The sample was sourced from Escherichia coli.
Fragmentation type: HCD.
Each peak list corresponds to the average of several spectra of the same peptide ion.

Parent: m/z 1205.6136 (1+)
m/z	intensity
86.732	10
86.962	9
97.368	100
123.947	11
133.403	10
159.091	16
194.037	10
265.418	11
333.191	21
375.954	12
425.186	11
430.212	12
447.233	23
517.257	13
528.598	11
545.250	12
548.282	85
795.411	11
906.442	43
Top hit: WLGGMLTNWK
Reliability: secure
Mods: none
Calculated monoisotopic mass: 1204.6063 Da
Share of listed intensity explained: 49%
Cleavages seen: 5 of 9
Protein match: Small ribosomal subunit protein uS2 (rpsB, P0A7V0)
Order not fixed by the main ion series: W1-L2, G3-M5, W9-K10
Assignments: 159.091 imm. W | 333.191 y2 | 447.233 y3 | 517.257 a5 | 545.250 b5 | 548.282 y4 | 906.442 y8